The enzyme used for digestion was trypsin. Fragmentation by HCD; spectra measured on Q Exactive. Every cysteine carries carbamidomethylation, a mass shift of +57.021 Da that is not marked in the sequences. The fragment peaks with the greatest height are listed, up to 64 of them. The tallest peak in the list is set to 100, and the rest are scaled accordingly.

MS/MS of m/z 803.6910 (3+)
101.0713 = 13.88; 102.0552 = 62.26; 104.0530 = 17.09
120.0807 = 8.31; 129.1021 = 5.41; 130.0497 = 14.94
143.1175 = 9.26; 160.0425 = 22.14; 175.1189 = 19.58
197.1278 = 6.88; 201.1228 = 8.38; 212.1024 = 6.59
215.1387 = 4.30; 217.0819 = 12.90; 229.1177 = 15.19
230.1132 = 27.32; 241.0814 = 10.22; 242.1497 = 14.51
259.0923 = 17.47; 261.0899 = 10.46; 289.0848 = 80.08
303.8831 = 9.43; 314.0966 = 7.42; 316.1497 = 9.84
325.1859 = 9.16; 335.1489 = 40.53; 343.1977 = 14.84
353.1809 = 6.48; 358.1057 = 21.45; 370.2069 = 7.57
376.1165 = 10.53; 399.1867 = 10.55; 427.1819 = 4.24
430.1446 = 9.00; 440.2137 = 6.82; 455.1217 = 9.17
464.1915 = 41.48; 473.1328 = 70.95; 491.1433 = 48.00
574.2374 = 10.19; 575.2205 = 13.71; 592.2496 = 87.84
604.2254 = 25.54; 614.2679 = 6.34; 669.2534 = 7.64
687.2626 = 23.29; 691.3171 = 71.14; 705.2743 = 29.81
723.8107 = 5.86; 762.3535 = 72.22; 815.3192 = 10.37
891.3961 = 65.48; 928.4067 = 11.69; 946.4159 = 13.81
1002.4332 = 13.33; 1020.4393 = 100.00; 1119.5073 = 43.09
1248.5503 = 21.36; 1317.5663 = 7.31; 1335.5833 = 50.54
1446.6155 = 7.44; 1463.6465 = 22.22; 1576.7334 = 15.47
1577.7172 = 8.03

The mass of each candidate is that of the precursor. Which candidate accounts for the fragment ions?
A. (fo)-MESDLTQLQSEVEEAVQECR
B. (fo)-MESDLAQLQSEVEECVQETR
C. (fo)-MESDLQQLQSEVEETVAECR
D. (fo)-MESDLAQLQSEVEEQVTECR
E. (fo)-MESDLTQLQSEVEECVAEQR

A, sequence (fo)-MESDLTQLQSEVEEAVQECR.

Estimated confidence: 90%
Peaks accounted for: 175.1189 (y1+), 335.1489 (y2+), 464.1915 (y3+), 592.2496 (y4+), 691.3171 (y5+), 762.3535 (y6+), 891.3961 (y7+), 1020.4393 (y8+), 1119.5073 (y9+), 1248.5503 (y10+), 1335.5833 (y11+), 1463.6465 (y12+), 1576.7334 (y13+), 160.0425 (b1+), 289.0848 (b2+), 376.1165 (b3+), 491.1433 (b4+), 604.2254 (b5+), 705.2743 (b6+), 946.4159 (b8+), 574.2374 (y4-H2O+), 575.2205 (y4-NH3+), 1002.4332 (y8-H2O+), 1317.5663 (y11-H2O+), 1446.6155 (y12-NH3+), 723.8107 (y12-NH3++), 358.1057 (b3-H2O+), 473.1328 (b4-H2O+), 687.2626 (b6-H2O+), 815.3192 (b7-H2O+), 928.4067 (b8-H2O+), 261.0899 (a2+), 197.1278 (int(LT-H2O)), 201.1228 (int(DL-CO)), 212.1024 (int(TQ-H2O)), 215.1387 (int(LT)), 217.0819 (int(ES)), 229.1177 (int(DL)), 230.1132 (int(TQ)), 241.0814 (int(EE-H2O)), 242.1497 (int(QL)), 259.0923 (int(EE)), 316.1497 (int(SDL)), 325.1859 (int(LTQ-H2O)), 343.1977 (int(LTQ)), 370.2069 (int(QLQ)), 101.0713 (imm. Q), 102.0552 (imm. E), 104.0530 (imm. M)